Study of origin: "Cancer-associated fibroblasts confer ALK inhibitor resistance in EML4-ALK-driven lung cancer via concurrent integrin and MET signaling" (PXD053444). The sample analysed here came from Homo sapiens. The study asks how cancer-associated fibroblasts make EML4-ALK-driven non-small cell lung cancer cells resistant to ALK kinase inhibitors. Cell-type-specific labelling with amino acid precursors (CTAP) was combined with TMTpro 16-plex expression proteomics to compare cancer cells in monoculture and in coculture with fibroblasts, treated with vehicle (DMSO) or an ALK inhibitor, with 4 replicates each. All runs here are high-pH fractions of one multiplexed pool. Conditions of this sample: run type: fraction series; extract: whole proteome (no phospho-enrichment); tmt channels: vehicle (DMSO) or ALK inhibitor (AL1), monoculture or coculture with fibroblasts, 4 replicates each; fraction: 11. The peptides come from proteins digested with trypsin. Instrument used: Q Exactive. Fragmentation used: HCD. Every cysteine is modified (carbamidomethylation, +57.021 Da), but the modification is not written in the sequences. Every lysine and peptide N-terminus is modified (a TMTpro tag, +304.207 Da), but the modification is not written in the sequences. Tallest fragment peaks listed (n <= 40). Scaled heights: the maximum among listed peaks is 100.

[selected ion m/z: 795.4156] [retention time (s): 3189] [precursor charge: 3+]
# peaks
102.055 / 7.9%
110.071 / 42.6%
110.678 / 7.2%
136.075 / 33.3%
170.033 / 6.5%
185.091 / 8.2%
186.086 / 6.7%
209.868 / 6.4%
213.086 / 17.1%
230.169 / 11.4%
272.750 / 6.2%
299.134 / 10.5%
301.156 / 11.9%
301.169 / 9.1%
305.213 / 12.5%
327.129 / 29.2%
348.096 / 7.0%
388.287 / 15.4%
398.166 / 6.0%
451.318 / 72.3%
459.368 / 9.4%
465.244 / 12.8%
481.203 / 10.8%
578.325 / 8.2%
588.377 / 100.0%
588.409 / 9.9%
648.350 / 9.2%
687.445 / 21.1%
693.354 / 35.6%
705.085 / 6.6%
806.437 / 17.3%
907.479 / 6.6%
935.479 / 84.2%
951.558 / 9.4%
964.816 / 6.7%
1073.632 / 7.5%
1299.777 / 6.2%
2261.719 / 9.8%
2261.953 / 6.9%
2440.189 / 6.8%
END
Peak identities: {"451.318": "y1 +K", "588.377": "y2 +H", "687.445": "y3 +V", "951.558": "y5 +TY", "465.244": "b1 +C", "578.325": "b2 +I", "693.354": "b3 +D", "806.437": "b4 +L", "935.479": "b5 +E", "907.479": "a5", "185.091": "int PD-CO", "186.086": "int NA", "213.086": "int PD", "327.129": "int PDN", "398.166": "int PDNA", "102.055": "Imm-E", "110.071": "Imm-H", "136.075": "Imm-Y", "305.213": "tag ion"}
Peptide candidates:
#1 CIDLEPDNATTYVHK - 99%
Modifications: only the fixed ones; Chemical formula: C92[13C]14H168N22[15N]4O33S; Explained intensity: 75%; From protein: Mitochondrial import receptor subunit TOM70 (TOMM70, O94826); Order not shown by the fragments: P6-T10, T11-Y12